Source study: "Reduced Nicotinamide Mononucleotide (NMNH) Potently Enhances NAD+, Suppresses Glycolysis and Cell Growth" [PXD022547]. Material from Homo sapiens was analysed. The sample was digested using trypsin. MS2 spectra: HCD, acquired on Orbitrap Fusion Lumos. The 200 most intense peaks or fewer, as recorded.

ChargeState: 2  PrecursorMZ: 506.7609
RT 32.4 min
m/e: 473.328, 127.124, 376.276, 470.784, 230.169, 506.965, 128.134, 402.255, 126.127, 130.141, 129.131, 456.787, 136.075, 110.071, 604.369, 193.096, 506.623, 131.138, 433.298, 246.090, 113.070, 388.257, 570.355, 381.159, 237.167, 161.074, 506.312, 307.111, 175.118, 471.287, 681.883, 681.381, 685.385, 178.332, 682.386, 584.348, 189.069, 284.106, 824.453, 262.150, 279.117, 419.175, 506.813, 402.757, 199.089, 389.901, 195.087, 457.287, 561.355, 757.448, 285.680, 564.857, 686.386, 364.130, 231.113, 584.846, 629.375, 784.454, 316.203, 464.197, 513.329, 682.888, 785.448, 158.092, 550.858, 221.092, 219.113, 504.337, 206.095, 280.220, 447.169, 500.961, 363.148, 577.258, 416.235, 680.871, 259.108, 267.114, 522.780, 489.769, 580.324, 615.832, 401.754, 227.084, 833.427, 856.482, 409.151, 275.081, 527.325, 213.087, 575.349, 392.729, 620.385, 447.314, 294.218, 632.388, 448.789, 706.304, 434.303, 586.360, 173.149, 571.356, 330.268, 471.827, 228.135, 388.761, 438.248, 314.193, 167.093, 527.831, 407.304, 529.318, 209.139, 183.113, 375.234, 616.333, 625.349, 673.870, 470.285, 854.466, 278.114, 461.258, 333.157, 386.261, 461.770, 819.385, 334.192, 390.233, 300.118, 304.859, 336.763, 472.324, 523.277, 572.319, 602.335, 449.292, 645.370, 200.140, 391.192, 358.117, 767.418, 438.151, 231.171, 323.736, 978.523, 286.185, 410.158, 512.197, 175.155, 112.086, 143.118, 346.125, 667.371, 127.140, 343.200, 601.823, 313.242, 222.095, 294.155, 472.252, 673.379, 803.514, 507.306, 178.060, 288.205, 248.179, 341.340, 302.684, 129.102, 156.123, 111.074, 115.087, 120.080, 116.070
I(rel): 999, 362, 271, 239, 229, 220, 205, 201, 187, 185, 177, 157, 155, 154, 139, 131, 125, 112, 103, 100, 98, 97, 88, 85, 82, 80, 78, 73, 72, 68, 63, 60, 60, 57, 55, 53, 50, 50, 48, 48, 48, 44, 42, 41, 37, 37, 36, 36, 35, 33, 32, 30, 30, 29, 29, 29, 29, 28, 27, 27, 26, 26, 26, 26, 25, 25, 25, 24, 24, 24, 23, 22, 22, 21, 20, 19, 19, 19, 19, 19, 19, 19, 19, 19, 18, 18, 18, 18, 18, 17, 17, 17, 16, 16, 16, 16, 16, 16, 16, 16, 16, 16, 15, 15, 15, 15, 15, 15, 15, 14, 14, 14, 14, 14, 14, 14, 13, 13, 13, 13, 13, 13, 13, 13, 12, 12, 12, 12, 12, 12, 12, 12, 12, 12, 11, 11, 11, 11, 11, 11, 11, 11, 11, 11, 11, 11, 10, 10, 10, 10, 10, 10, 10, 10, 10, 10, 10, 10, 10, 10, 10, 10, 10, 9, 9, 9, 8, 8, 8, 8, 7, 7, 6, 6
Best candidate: GMGYMPK(tmt)
ID confidence: fairly high
Modifications: a TMT 6/10/11-plex tag on K7
Formula: C42[13C]4H74N9[15N]O11S2
Calculated monoisotopic mass: 1011.5084 Da
Precursor mass error: -1.2 ppm
Bonds covered: 5 of 6
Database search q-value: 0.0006
Observed mass: 1011.507 Da
Order not fixed by the main ion series: G1-M2
Assigned peaks: y2 = 473.328; tag reporter = 127.124; y1 = 376.276; whole tag = 230.169; tag reporter = 128.134; tag reporter = 126.127; tag reporter = 130.141; tag reporter = 129.131; imm Y = 136.075; y3 = 604.369; tag reporter = 131.138; b3 = 246.090; a4 = 381.159; a2 = 161.074; b2 = 189.069; y5 = 824.453; b4 = 409.151; y3-H2O = 586.360; whole tag M+1 = 231.171; b4 M+1 = 410.158